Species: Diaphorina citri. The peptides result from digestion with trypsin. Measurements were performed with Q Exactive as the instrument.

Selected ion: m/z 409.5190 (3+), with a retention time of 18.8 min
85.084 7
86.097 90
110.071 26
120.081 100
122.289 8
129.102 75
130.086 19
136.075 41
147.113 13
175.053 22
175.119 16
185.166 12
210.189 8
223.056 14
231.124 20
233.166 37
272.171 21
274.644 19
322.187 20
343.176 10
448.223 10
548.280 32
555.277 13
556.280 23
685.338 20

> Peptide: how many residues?
9 amino acid residues.

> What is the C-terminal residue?
Arginine, symbol R.

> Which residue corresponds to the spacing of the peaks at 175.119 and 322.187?
The gap comes to 147.068. The residue that fits is phenylalanine (F), residue mass 147.068.

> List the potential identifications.
1) TC[+45.9877]YKHPEFR (fairly high)

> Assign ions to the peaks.
immonium H = 110.071, immonium F = 120.081, immonium Y = 136.075, y(1) = 175.119, a(2) = 223.056, y(4)^2 = 274.644, y(2) = 322.187, y(5)^2 = 343.176, y(4) = 548.280, y(5) = 685.338

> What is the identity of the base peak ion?
Ion: immonium F. m/z: 120.081. Corresponds to the immonium ion of phenylalanine.